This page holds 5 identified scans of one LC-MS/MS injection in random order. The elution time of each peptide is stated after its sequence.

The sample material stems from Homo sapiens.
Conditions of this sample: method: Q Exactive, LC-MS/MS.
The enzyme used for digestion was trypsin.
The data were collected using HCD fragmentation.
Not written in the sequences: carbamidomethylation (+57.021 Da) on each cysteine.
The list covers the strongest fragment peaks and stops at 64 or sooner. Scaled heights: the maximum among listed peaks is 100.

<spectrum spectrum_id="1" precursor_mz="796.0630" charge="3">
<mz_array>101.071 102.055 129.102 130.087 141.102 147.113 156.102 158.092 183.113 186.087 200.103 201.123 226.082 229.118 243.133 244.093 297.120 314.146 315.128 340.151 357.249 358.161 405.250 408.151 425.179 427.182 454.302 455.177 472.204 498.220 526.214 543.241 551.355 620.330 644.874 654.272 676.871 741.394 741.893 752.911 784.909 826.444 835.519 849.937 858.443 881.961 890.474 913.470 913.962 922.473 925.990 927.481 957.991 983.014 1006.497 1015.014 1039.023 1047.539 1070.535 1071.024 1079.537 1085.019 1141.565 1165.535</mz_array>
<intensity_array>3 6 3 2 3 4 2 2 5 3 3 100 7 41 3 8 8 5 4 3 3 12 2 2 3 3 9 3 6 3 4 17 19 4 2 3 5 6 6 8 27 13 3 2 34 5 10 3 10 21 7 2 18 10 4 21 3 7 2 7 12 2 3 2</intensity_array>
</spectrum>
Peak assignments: 147.113 is y1, 357.249 is y3, 454.302 is y4, 551.355 is y5, 835.519 is y7, 620.330 is y10 2+, 676.871 is y11 2+, 741.394 is y12 2+, 784.909 is y13 2+, 858.443 is y14 2+, 922.473 is y15 2+, 957.991 is y16 2+, 1015.014 is y17 2+, 1079.537 is y18 2+, 229.118 is b2, 358.161 is b3, 472.204 is b4, 543.241 is b5, 129.102 is y1-H2O, 130.087 is y1-NH3, 644.874 is y11-CH4SO 2+, 752.911 is y13-CH4SO 2+, 826.444 is y14-CH4SO 2+, 849.937 is y14-NH3 2+, 890.474 is y15-CH4SO 2+, 913.470 is y15-H2O 2+, 913.962 is y15-NH3 2+, 925.990 is y16-CH4SO 2+, 983.014 is y17-CH4SO 2+, 1006.497 is y17-NH3 2+, 1047.539 is y18-CH4SO 2+, 1070.535 is y18-H2O 2+, 1071.024 is y18-NH3 2+, 340.151 is b3-H2O, 455.177 is b4-NH3, 526.214 is b5-NH3, 654.272 is b6-NH3, 201.123 is a2, 158.092 is internal-NA-CO, 186.087 is internal-NA, 200.103 is internal-AQ, 226.082 is internal-EN-H2O, 243.133 is internal-LE, 244.093 is internal-EN, 297.120 is internal-ENA-H2O, 314.146 is internal-NAQ, 315.128 is internal-ENA, 405.250 is internal-PPPL, 101.071 is immonium Q, 102.055 is immonium E, 741.893 is y12 2+ isotope
Top candidate: DLENAQFSEIQM(+15.99)ERQPPPLK (99%)
Eluted at 129.3 min

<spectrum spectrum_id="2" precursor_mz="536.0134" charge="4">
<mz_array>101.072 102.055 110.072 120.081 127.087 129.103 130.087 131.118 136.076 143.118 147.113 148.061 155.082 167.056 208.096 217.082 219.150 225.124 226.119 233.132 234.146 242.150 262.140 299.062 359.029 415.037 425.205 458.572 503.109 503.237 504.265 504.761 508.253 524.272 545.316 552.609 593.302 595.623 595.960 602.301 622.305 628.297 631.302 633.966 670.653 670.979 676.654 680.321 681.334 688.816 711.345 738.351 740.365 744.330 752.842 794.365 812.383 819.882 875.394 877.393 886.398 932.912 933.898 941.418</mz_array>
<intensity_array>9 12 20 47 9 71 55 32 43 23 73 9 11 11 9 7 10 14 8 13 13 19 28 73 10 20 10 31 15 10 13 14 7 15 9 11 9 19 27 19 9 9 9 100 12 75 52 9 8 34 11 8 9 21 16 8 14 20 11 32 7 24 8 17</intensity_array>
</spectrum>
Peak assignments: 147.113 is y1, 262.140 is y2, 425.205 is y3, 524.272 is y4, 504.761 is y8 2+, 552.609 is y13 3+, 595.623 is y14 3+, 633.966 is y15 3+, 676.654 is y16 3+, 242.150 is b2, 129.103 is y1-H2O, 130.087 is y1-NH3, 225.124 is b2-NH3, 101.072 is immonium Q, 102.055 is immonium E, 120.081 is immonium F, 136.076 is immonium Y, 595.960 is y14 3+ isotope
Top candidate: LQDEFENRTRNVDVYDK (99%)
Eluted at 85.4 min

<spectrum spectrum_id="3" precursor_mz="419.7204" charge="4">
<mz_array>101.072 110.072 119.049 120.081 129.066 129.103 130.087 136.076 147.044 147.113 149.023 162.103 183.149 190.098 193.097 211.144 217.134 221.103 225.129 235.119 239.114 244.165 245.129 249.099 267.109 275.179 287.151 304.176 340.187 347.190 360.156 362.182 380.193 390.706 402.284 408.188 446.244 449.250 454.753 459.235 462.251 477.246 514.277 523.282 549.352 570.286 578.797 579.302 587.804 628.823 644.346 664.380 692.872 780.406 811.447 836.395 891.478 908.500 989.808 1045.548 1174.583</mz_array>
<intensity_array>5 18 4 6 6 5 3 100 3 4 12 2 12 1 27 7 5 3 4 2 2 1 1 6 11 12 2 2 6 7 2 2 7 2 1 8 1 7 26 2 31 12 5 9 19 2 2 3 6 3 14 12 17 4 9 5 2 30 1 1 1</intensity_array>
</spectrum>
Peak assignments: 147.113 is y1, 402.284 is y3, 549.352 is y4, 275.179 is y4 2+, 664.380 is y5, 811.447 is y6, 908.500 is y7, 454.753 is y7 2+, 523.282 is y8 2+, 587.804 is y9 2+, 644.346 is y10 2+, 692.872 is y11 2+, 462.251 is y11 3+, 129.066 is b2, 129.103 is y1-H2O, 130.087 is y1-NH3, 891.478 is y7-NH3, 446.244 is y7-NH3 2+, 514.277 is y8-H2O 2+, 578.797 is y9-H2O 2+, 101.072 is a2, 183.149 is internal-PL-CO, 211.144 is internal-PL, 217.134 is internal-PF-CO, 235.119 is internal-HP, 239.114 is internal-EH-CO, 245.129 is internal-PF, 249.099 is internal-EH-H2O, 267.109 is internal-EH, 304.176 is internal-FR, 340.187 is internal-PLE, 360.156 is internal-PFD, 362.182 is internal-LEH-H2O, 380.193 is internal-LEH, 477.246 is internal-PLEH, 110.072 is immonium H, 120.081 is immonium F, 136.076 is immonium Y, 579.302 is y9-H2O 2+ isotope
Top candidate: AGYPLEHPFDFRVK (99%)
Eluted at 137.4 min

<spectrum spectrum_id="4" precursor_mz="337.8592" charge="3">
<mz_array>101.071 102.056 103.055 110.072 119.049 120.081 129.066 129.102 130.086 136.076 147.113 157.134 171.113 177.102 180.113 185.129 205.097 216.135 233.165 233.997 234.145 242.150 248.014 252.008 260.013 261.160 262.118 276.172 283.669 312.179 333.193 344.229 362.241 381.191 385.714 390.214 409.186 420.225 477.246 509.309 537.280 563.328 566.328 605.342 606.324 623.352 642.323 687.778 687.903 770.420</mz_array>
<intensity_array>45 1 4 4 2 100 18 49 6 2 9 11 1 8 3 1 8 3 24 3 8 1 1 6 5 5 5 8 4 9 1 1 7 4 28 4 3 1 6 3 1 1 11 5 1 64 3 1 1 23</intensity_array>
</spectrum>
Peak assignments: 147.113 is y1, 234.145 is y2, 362.241 is y3, 509.309 is y4, 566.328 is y5, 283.669 is y5 2+, 623.352 is y6, 312.179 is y6 2+, 770.420 is y7, 385.714 is y7 2+, 129.066 is b2, 242.150 is b3, 129.102 is y1-H2O, 130.086 is y1-NH3, 216.135 is y2-H2O, 344.229 is y3-H2O, 605.342 is y6-H2O, 606.324 is y6-NH3, 101.071 is a2, 157.134 is internal-AI-CO, 177.102 is internal-FG-CO, 185.129 is internal-AI, 205.097 is internal-FG, 233.165 is internal-IF-CO, 261.160 is internal-IF, 262.118 is internal-FGG, 276.172 is internal-FK, 333.193 is internal-GFK, 390.214 is internal-GGFK, 409.186 is internal-FGGF, 420.225 is internal-GFKS, 120.081 is immonium F
Top candidate: GAIFGGFKSK (99%)
Eluted at 81.5 min

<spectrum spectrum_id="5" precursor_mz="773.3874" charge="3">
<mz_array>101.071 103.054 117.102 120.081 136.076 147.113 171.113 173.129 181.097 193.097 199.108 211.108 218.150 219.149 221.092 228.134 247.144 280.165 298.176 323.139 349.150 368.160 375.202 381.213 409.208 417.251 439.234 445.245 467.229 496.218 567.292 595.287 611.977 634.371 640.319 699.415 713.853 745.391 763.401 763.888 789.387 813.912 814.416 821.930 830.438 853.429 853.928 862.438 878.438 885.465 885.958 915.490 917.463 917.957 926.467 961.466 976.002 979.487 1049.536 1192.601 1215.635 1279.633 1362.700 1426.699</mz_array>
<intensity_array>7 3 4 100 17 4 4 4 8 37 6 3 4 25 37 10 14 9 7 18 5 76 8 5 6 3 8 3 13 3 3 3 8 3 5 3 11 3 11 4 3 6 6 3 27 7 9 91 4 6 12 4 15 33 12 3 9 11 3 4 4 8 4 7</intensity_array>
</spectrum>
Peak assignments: 147.113 is y1, 218.150 is y2, 634.371 is y5, 878.438 is y7, 979.487 is y8, 1192.601 is y10, 1279.633 is y11, 640.319 is y11 2+, 1426.699 is y12, 713.853 is y12 2+, 813.912 is y14 2+, 862.438 is y15 2+, 926.467 is y16 2+, 976.002 is y17 2+, 1049.536 is y18 2+, 221.092 is b2, 368.160 is b3, 467.229 is b4, 595.287 is b5, 699.415 is y6-CH4SO, 915.490 is y8-CH4SO, 1215.635 is y11-CH4SO, 1362.700 is y12-CH4SO, 830.438 is y15-CH4SO 2+, 853.429 is y15-H2O 2+, 853.928 is y15-NH3 2+, 917.463 is y16-H2O 2+, 917.957 is y16-NH3 2+, 193.097 is a2, 439.234 is a4, 567.292 is a5, 171.113 is internal-PT-CO, 181.097 is internal-PT-H2O, 199.108 is internal-PT, 219.149 is internal-FV-CO, 228.134 is internal-VQ, 247.144 is internal-FV, 280.165 is internal-PTV-H2O, 298.176 is internal-PTV, 349.150 is internal-FSN, 375.202 is internal-FVQ, 445.245 is internal-PTVF, 101.071 is immonium Q, 120.081 is immonium F, 136.076 is immonium Y, 814.416 is y14 2+ isotope
Top candidate: GYFVQPTVFSNVTDEM(+15.99)RIAK (99%)
Eluted at 163.5 min